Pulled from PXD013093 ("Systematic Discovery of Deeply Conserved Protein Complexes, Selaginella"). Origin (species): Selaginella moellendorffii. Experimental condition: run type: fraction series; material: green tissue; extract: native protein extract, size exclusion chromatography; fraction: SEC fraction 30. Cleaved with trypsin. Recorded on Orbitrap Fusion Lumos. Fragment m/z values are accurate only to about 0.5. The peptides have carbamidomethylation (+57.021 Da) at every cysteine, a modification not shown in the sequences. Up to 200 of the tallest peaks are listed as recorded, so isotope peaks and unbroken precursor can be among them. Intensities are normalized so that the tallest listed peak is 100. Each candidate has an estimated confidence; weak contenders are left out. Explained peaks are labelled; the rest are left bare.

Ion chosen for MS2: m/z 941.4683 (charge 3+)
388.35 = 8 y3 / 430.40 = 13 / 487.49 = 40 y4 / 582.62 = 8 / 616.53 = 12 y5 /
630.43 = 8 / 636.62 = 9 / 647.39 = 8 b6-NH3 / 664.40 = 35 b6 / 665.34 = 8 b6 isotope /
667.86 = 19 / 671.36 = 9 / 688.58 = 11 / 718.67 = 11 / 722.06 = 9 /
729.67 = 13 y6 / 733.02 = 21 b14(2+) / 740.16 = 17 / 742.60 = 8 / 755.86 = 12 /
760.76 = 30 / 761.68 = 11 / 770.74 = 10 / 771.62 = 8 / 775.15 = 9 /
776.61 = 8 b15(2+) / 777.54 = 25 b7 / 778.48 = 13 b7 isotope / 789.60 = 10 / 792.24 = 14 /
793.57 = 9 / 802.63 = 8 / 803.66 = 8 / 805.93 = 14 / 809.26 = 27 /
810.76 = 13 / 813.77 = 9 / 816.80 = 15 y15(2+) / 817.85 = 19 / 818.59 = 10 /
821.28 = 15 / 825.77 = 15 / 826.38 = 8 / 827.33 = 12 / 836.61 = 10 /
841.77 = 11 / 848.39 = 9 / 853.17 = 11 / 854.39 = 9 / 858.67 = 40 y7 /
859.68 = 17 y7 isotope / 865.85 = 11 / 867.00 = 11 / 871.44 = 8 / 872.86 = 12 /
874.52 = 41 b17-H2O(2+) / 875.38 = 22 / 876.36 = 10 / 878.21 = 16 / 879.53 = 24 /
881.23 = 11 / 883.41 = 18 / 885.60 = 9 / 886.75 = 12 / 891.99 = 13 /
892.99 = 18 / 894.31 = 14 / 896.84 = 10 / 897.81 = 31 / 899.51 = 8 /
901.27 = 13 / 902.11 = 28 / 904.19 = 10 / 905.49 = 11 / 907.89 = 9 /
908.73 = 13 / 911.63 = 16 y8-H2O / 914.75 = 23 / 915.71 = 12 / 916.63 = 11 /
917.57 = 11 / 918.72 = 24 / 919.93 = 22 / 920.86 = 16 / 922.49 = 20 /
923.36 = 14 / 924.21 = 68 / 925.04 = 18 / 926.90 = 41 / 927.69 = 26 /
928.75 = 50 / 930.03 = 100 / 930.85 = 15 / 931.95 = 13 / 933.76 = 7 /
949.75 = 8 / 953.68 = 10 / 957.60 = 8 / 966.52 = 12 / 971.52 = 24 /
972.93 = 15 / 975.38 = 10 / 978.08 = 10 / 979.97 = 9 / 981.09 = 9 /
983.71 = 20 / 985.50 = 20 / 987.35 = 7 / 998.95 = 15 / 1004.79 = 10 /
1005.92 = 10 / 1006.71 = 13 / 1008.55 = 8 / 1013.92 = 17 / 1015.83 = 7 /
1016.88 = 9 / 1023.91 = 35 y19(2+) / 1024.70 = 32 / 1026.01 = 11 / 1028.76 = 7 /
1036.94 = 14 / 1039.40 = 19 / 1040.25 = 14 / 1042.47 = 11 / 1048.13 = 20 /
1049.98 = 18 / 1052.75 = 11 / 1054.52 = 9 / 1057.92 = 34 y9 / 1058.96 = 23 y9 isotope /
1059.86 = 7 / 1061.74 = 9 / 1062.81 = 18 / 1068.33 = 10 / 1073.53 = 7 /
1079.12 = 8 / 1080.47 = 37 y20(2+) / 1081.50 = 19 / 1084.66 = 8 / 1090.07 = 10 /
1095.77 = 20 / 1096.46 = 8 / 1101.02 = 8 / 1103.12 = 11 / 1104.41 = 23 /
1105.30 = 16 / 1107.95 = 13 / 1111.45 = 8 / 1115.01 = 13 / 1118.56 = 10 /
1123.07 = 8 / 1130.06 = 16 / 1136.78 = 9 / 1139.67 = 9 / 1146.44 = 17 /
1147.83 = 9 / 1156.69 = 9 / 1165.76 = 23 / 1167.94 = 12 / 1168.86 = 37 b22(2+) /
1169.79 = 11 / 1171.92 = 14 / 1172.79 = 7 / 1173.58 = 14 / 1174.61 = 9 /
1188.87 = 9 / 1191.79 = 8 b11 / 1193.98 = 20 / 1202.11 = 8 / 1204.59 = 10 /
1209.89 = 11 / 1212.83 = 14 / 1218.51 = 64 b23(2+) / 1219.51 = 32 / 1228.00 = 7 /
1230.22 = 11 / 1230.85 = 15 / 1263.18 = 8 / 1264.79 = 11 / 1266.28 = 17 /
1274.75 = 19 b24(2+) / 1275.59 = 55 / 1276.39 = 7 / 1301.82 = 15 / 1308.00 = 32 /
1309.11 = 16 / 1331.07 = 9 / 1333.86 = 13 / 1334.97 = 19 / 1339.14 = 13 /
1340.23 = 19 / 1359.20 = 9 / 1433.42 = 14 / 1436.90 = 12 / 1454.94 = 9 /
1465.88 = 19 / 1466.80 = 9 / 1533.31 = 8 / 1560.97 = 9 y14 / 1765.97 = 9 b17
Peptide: NYSEAVLGNDQAAMSTIQAELEVIQK
Conf.: 90%
Modifications: none
Formula: C120H196N32O44S
Monoisotopic mass: 2821.3804 Da
Matched intensity: 19%
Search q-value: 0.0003
Precursor neutral mass: 2821.383 Da
Order taken from the database: N1-V6, G8-Q11, A13-M14, T16-I17, Q18-A19, Q25-K26